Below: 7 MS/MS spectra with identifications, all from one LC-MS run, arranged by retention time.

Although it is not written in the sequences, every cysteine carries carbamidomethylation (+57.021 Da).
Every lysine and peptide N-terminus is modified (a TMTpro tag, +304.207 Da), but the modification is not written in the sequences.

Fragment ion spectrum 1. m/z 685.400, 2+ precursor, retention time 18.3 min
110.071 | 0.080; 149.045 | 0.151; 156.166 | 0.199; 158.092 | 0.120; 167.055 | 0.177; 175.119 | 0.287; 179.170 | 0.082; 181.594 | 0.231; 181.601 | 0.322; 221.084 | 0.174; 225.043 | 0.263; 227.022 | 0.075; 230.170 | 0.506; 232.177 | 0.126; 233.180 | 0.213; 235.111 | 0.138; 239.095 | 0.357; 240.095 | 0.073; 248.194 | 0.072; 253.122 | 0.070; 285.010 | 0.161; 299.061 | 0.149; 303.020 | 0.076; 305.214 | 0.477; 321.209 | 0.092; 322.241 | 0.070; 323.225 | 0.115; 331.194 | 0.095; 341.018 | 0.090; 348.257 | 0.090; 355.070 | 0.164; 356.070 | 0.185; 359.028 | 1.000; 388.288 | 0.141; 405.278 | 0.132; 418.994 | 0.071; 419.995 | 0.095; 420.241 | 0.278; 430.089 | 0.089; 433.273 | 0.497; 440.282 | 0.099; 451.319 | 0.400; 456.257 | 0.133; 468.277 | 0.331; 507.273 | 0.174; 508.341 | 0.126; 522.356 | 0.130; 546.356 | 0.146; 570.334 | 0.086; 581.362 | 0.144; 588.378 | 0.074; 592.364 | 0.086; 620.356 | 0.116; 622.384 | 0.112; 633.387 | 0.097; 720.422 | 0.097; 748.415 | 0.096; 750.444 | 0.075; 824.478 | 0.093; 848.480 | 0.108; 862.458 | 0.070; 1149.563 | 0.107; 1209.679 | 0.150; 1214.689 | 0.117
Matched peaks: 451.319 -> y1, 508.341 -> y2, 622.384 -> y3, 750.444 -> y4, 420.241 -> b1, 507.273 -> b2, 620.356 -> b3, 748.415 -> b4, 862.458 -> b5, 592.364 -> a3, 720.422 -> a4, 305.214 -> cleaved tag
Rank 1: DSLQNGK (confidence 90%)
Residues the ladder does not order: none

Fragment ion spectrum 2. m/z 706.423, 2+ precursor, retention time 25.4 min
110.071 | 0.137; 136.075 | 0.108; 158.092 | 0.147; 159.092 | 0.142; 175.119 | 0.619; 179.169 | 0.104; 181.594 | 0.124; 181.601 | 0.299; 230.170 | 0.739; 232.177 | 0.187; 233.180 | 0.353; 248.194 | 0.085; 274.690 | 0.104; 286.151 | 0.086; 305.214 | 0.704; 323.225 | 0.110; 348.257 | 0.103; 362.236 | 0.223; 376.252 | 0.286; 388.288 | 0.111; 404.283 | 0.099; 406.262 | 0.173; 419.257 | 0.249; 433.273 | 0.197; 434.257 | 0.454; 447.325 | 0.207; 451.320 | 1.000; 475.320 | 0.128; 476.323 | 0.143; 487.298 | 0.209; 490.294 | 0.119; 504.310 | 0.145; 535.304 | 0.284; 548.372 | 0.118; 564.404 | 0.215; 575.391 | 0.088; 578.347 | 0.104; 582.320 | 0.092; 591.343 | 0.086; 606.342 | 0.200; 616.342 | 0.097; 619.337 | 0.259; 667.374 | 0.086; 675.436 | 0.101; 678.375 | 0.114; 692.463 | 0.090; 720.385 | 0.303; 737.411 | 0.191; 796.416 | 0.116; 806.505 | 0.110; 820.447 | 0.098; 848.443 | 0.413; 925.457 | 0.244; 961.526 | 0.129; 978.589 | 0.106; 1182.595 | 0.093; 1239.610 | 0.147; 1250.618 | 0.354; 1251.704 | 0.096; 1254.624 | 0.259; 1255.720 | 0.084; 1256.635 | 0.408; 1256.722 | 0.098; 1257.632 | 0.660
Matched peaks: 451.320 -> y1, 564.404 -> y2, 692.463 -> y3, 806.505 -> y4, 978.589 -> y6, 434.257 -> b1, 535.304 -> b2, 606.342 -> b3, 720.385 -> b4, 848.443 -> b5, 961.526 -> b6, 675.436 -> y3-NH3, 406.262 -> a1, 578.347 -> a3, 820.447 -> a5, 305.214 -> cleaved tag
Rank 1: ETANQLK (confidence 99%)
Residues the ladder does not order: none

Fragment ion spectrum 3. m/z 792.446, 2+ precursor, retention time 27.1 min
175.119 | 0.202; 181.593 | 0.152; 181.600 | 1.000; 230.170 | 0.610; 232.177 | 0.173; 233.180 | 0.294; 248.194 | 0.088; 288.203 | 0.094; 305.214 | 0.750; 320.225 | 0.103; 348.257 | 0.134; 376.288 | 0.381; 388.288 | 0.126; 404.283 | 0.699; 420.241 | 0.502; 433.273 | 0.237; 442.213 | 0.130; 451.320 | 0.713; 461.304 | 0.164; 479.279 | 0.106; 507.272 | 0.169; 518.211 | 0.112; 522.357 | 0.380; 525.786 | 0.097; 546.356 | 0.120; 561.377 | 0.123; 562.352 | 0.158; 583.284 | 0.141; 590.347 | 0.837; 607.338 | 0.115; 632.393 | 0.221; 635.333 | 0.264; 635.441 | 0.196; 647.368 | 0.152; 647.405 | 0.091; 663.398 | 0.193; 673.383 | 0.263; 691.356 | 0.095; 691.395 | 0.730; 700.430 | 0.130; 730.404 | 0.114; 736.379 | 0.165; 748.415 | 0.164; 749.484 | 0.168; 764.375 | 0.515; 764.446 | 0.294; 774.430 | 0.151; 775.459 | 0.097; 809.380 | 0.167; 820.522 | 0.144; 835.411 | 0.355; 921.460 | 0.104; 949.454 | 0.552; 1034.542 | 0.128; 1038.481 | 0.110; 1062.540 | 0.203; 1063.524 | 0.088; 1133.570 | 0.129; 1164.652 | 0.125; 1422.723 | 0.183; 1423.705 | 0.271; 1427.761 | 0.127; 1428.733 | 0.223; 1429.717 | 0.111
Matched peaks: 451.320 -> y1, 522.357 -> y2, 635.441 -> y3, 749.484 -> y4, 820.522 -> y5, 1164.652 -> y8, 420.241 -> b1, 507.272 -> b2, 635.333 -> b3, 764.375 -> b4, 835.411 -> b5, 949.454 -> b6, 1062.540 -> b7, 1133.570 -> b8, 479.279 -> a2, 607.338 -> a3, 736.379 -> a4, 921.460 -> a6, 1034.542 -> a7, 305.214 -> cleaved tag
Rank 1: DSQEANLAK (confidence 99%)
Residues the ladder does not order: none
Probably co-isolated: QLTQPETSYGR (2+), giving 175.119 -> y1, 546.356 -> b2, 583.284 -> y5, 647.405 -> b3, 775.459 -> b4, 809.380 -> y7, 1038.481 -> y9

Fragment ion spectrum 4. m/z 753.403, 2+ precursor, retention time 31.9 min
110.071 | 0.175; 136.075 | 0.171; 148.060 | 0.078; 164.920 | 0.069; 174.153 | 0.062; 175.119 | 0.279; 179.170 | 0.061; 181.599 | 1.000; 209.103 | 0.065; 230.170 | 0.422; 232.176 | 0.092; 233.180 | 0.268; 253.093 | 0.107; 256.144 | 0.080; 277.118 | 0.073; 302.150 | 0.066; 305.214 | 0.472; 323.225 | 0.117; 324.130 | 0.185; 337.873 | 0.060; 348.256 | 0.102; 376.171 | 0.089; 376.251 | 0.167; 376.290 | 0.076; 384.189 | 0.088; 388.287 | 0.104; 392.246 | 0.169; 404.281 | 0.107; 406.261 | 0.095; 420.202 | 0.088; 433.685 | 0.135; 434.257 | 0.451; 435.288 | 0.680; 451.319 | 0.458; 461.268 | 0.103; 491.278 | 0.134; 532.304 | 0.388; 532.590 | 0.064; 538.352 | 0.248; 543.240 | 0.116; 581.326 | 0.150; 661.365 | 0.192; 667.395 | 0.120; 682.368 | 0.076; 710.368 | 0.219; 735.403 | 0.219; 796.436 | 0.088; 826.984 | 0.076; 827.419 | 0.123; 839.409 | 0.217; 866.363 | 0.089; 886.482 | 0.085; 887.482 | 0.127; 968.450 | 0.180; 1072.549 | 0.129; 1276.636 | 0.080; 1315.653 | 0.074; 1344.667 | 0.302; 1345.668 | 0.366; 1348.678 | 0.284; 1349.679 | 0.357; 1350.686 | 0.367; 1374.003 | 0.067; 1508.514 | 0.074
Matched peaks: 451.319 -> y1, 538.352 -> y2, 667.395 -> y3, 796.436 -> y4, 1072.549 -> y6, 434.257 -> b1, 581.326 -> b2, 710.368 -> b3, 839.409 -> b4, 968.450 -> b5, 406.261 -> a1, 682.368 -> a3, 305.214 -> cleaved tag
Rank 1: EFEEESK (confidence 99%)
Residues the ladder does not order: none

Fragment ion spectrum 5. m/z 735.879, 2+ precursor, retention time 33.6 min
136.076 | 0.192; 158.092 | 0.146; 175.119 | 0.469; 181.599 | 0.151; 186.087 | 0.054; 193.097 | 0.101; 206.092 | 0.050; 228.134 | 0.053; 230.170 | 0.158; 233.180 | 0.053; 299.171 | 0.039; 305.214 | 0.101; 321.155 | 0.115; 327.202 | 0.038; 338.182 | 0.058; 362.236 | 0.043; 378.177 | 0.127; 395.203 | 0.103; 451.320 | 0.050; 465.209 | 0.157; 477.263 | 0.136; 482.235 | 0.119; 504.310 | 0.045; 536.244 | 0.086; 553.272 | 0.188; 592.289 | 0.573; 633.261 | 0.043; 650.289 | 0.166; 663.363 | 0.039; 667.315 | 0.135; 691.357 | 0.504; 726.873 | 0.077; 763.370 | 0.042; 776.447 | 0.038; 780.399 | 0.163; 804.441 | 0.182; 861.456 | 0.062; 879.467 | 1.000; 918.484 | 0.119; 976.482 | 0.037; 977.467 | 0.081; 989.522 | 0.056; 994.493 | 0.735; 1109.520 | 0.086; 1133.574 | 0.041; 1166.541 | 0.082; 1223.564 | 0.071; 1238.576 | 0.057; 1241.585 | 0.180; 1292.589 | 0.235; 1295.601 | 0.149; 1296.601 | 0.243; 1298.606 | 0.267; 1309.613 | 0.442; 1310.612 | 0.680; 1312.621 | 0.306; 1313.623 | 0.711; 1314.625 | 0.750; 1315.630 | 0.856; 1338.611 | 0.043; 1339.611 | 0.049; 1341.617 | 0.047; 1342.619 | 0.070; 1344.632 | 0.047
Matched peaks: 175.119 -> y1, 338.182 -> y2, 395.203 -> y3, 482.235 -> y4, 553.272 -> y5, 667.315 -> y6, 780.399 -> y7, 879.467 -> y8, 994.493 -> y9, 1109.520 -> y10, 362.236 -> b1, 477.263 -> b2, 592.289 -> b3, 691.357 -> b4, 804.441 -> b5, 918.484 -> b6, 989.522 -> b7, 1133.574 -> b9, 158.092 -> y1-NH3, 321.155 -> y2-NH3, 378.177 -> y3-NH3, 465.209 -> y4-NH3, 536.244 -> y5-NH3, 650.289 -> y6-NH3, 763.370 -> y7-NH3, 861.456 -> y8-H2O, 976.482 -> y9-H2O, 977.467 -> y9-NH3, 663.363 -> a4, 776.447 -> a5, 726.873 -> precursor-H2O++, 186.087 -> int(NA), 228.134 -> int(IN), 299.171 -> int(INA), 327.202 -> int(VIN), 136.076 -> immonium Y, 305.214 -> cleaved tag
Rank 1: GDDVINASGYR (confidence 99%)
Residues the ladder does not order: none

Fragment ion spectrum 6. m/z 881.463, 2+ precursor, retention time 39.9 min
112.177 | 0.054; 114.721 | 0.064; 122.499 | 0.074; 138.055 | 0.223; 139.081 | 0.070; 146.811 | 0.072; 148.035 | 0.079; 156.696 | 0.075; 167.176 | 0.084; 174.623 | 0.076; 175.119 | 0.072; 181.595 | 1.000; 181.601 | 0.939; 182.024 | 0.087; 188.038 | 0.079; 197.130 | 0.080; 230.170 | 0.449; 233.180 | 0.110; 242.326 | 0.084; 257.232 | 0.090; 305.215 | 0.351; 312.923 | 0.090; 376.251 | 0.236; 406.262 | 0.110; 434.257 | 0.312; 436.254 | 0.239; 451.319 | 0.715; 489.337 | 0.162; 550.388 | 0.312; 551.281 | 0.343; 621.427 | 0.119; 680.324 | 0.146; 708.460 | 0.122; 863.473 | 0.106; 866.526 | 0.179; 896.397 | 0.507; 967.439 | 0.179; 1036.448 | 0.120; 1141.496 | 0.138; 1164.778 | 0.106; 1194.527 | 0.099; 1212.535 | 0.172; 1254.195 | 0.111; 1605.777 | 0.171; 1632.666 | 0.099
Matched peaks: 451.319 -> y1, 550.388 -> y2, 621.427 -> y3, 708.460 -> y4, 866.526 -> y6, 436.254 -> b1, 551.281 -> b2, 680.324 -> b3, 896.397 -> b5, 967.439 -> b6, 1141.496 -> b8, 1212.535 -> b9, 1036.448 -> b7-H2O, 1194.527 -> b9-H2O, 305.215 -> cleaved tag
Rank 1: MDETDASSAVK (confidence 99%)
Residues the ladder does not order: T4-D5

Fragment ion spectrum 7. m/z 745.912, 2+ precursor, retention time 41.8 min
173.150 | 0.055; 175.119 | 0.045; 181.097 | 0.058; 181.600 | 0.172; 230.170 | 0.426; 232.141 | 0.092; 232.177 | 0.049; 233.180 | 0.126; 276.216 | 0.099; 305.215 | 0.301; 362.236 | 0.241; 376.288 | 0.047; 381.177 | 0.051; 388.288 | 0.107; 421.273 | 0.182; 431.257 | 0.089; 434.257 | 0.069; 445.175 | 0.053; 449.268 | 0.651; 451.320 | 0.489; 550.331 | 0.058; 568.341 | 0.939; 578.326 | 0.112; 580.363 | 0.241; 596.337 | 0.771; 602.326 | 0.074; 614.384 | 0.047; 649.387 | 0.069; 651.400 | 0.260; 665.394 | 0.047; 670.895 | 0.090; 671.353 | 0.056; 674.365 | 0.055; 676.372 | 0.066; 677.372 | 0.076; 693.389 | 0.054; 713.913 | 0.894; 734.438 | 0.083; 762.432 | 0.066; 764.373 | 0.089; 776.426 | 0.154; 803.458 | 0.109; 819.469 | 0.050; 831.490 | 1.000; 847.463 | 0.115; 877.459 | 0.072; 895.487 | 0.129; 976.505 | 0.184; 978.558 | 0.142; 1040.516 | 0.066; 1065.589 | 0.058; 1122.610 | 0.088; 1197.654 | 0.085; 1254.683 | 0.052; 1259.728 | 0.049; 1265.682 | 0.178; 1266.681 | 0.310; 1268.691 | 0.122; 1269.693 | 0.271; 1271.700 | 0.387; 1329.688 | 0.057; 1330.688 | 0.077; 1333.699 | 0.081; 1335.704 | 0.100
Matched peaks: 451.320 -> y1, 580.363 -> y2, 651.400 -> y3, 895.487 -> y5, 362.236 -> b1, 449.268 -> b2, 596.337 -> b3, 693.389 -> b4, 734.438 -> y4-CH4SO, 831.490 -> y5-CH4SO, 978.558 -> y6-CH4SO, 1065.589 -> y7-CH4SO, 431.257 -> b2-H2O, 578.326 -> b3-H2O, 776.426 -> b5-CH4SO, 847.463 -> b6-CH4SO, 976.505 -> b7-CH4SO, 421.273 -> a2, 568.341 -> a3, 665.394 -> a4, 713.913 -> precursor-CH4SO++, 445.175 -> int(PM[+15.9949]AE), 305.215 -> cleaved tag
Rank 1: GSFPM[+15.9949]AEK (confidence 99%)
Residues the ladder does not order: none

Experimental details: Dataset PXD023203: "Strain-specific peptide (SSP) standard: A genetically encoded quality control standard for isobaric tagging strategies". Source organism: Mus musculus. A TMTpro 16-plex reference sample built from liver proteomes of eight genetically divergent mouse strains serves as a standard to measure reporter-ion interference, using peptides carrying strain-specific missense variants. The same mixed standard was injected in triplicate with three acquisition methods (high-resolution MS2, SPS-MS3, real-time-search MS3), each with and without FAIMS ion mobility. Sample details: material: liver; mixed channels: liver from 8 mouse strains (129S1/SvImJ, A/J, C57BL/6J, CAST/EiJ, NOD/ShiLtJ, NZO/HlLtJ, PWK/PhJ, WSB/EiJ). The protein sample was treated with trypsin for digestion. Mass spectrometer: Orbitrap Eclipse. Fragmentation method: HCD.